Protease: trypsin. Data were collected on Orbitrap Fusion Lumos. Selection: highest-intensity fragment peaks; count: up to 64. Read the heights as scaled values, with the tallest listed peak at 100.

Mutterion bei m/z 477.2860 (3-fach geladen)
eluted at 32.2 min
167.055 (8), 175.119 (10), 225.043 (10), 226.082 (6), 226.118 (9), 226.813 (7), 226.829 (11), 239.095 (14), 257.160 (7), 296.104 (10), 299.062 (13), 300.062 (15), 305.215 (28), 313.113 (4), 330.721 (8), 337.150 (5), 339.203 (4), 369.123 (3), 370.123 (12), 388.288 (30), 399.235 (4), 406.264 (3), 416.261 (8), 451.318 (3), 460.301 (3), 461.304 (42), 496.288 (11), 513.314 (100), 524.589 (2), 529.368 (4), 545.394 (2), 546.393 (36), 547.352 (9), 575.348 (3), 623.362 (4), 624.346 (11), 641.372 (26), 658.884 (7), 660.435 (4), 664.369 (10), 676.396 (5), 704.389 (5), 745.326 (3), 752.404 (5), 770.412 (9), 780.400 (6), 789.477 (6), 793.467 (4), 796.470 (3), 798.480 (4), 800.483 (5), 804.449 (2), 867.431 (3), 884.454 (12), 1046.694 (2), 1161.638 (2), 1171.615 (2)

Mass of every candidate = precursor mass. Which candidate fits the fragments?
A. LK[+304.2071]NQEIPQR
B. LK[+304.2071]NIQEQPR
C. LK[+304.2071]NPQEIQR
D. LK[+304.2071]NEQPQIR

Option D.

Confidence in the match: 99%
Annotation:
513.31 y4
546.39 b2
305.22 intact tag
641.37 y5
884.45 y7
624.35 y5-NH3
496.29 y4-NH3
175.12 y1
547.35 internal K[+304.2071]N
770.41 y6
226.12 internal QP
330.72 b3 2+
416.26 y3
257.16 y4 2+
658.88 y8 2+
789.48 b4
752.40 y6-H2O
676.40 internal K[+304.2071]NE
660.44 b3
399.24 y3-NH3
529.37 b2-NH3
339.20 internal PQI
867.43 y7-NH3
804.45 internal K[+304.2071]NEQ